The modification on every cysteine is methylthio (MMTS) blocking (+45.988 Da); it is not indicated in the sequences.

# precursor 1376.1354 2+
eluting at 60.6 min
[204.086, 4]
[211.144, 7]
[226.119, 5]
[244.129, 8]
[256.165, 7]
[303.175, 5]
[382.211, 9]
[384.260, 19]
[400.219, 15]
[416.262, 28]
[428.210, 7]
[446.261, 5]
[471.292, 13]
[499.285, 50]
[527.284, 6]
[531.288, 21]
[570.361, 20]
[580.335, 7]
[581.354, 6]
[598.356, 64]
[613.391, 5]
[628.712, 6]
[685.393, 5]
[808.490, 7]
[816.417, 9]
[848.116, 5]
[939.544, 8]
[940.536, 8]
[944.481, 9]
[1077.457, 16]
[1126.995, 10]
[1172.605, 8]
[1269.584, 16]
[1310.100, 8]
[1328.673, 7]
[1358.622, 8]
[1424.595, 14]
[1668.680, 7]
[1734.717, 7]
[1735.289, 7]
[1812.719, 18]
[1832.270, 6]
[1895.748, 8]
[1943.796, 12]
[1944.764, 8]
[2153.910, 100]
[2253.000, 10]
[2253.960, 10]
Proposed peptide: VDKGVVPLMGSEDECTTQGLDDLGAR
ID confidence: 90%
Formula: C112H187N31O43S3
Explained intensity: 76%
Backbone bonds with an ion: 12 of 25
Protein's organism: Diaphorina citri
Stretches of unproven order: V1-G4, P7-L8, G10-S11, E12-D13, E14-T17, G19-D21, G24-R26
Fragment ions: internal PL (211.144) | internal DK (244.129) | internal GVV (256.165) | y3 (303.175) | b4-H2O (382.211) | internal KGVV (384.260) | b4 (400.219) | y4 (416.262) | a5 (471.292) | b5 (499.285) | y5 (531.288) | a6 (570.361) | b6-H2O (580.335) | b6 (598.356) | b8 (808.490) | y8 (816.417) | b9 (939.544) | y9 (944.481) | y20(2+) (1077.457) | y21(2+) (1126.995) | y13 (1424.595) | y15 (1668.680) | y17 (1812.719) | y18 (1943.796) | y20 (2153.910) | y21 (2253.000)

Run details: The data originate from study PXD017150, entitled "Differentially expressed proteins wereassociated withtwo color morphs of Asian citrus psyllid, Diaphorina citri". Organism of origin: Diaphorina citri. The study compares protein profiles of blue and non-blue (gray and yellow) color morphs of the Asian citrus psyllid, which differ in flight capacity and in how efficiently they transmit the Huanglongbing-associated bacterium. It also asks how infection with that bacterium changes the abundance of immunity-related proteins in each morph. The digest was prepared with trypsin. Instrument for these spectra: Q Exactive.